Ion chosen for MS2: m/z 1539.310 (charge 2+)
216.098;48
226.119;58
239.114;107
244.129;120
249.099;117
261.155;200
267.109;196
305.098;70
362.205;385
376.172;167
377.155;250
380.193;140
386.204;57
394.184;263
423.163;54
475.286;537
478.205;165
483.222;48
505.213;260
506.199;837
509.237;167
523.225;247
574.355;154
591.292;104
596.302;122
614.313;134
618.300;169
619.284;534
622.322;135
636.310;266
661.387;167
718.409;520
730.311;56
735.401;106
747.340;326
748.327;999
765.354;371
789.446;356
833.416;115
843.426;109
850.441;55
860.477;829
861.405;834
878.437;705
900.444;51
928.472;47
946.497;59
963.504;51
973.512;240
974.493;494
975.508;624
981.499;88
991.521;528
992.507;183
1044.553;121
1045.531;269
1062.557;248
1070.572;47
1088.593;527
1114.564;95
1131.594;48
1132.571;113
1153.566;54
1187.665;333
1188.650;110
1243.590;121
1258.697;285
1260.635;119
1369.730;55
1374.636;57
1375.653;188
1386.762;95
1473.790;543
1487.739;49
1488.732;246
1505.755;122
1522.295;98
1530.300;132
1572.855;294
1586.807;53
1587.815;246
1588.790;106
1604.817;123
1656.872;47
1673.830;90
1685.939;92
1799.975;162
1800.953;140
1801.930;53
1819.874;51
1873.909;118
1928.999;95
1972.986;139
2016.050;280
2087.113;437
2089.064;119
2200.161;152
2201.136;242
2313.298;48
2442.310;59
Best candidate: QQHEIELIASENIVSQAVLDAAGSVLTNK (confident, 99%)
Modifications: none
Molecular formula: C132H221N37O47
Matched intensity: 85%
Observed mass: 3076.605 Da
Fragment ions:
ion	m/z
internal SQ	216.10
b_2-H2O	239.11
y_2-NH3	244.13
internal HE-H2O	249.10
y_2	261.16
internal HE	267.11
y_3	362.21
b_3-H2O	376.17
b_3-NH3	377.16
internal HEI	380.19
internal VSQA	386.20
b_3	394.18
y_4	475.29
b_4-H2O	505.21
b_4-NH3	506.20
internal HEIE	509.24
b_4	523.23
y_5	574.36
b_5-H2O	618.30
b_5-NH3	619.28
b_5	636.31
y_6	661.39
y_7	718.41
b_6-H2O	747.34
b_6-NH3	748.33
b_6	765.35
y_8	789.45
a_7	850.44
y_9	860.48
b_7-NH3	861.41
b_7	878.44
b_8-H2O	973.51
b_8-NH3	974.49
y_10	975.51
b_8	991.52
b_9-H2O	1044.55
b_9-NH3	1045.53
b_9	1062.56
y_11-H2O	1070.57
y_11	1088.59
b_10-NH3	1132.57
y_12	1187.67
y_13	1258.70
b_11-H2O	1260.64
y_14-NH3	1369.73
b_12-NH3	1375.65
y_14	1386.76
y_15	1473.79
b_13-H2O	1487.74
b_13-NH3	1488.73
b_13	1505.76
precursor-H2O++	1530.30
y_16	1572.86
b_14-H2O	1586.81
b_14-NH3	1587.82
b_14	1604.82
b_15-H2O	1673.83
y_17	1685.94
y_18	1799.98
b_17-NH3	1873.91
b_18-NH3	1972.99
y_20	2016.05
y_21	2087.11
y_22	2200.16
y_24	2442.31

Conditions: Organism: Hyphomicrobium sp. MC8b. The sample: strain: MC8b; material: cells; medium: mineral minimal medium; time: exponential phase; genome: PRJEB40967. The digesting enzyme was trypsin. The instrument was Q Exactive HF.